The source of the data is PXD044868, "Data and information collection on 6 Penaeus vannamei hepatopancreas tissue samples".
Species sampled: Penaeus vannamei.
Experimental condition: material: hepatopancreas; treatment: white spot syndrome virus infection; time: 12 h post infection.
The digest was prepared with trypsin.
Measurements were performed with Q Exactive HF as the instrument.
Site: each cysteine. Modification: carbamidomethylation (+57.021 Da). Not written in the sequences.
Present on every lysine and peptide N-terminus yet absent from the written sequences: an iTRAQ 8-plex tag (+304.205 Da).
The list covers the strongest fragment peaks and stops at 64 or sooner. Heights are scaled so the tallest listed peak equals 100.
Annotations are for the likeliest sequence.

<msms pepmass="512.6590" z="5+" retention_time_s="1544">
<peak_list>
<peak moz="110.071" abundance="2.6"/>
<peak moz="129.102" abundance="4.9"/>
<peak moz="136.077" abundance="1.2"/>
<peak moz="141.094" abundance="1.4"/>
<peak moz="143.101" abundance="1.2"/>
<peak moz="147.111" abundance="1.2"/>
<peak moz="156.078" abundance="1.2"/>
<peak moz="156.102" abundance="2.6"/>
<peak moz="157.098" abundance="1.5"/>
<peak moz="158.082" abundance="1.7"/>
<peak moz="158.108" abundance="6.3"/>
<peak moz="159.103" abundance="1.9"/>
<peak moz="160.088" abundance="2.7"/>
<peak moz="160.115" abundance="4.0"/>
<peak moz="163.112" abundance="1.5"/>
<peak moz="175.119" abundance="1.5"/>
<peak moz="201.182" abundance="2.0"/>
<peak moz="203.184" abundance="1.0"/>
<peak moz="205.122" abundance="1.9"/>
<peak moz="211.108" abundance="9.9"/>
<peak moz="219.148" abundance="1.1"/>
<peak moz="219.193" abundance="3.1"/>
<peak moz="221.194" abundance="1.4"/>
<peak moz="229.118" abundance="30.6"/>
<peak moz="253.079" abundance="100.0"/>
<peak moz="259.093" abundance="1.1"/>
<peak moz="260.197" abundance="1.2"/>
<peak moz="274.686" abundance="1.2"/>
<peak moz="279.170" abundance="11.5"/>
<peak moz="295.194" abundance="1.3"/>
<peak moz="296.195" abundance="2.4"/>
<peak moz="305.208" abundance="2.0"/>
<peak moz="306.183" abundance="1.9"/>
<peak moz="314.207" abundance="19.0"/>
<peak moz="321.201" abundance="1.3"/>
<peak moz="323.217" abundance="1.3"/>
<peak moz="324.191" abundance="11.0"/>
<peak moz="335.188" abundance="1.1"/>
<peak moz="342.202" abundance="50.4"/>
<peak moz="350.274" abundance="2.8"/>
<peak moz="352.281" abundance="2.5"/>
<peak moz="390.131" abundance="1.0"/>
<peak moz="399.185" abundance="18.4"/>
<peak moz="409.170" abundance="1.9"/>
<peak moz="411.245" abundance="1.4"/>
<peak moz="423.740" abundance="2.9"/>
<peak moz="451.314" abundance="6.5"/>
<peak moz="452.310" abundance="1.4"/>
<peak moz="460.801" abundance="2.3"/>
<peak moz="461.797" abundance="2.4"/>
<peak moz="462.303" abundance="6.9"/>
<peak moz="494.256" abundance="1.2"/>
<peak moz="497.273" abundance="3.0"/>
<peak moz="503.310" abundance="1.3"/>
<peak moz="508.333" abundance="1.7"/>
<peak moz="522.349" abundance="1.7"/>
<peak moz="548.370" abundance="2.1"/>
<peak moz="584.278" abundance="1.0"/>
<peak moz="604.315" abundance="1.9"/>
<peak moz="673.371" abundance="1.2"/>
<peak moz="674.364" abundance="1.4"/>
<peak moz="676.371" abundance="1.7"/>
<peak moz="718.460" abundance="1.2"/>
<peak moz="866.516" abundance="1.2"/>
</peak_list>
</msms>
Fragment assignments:
y1 +R	175.119
y9++	584.278
b2++ +RQ	295.194
b4++ +QE	423.740
b5++ +F	497.273
b7++ +VD	604.315
imm. H	110.071
imm. Y	136.077
Top candidate: RQQEFVDGQPTYDLHHER (prob. 90%)
PTMs: only the fixed ones; Molecular formula: C104[13C]7H167N34[15N]O35; Bonds covered: 6 of 17; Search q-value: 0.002; Organism: Penaeus vannamei; Order taken from the database: R1-Q2, Q3-E4, V6-D7, G8-Q9, P10-E17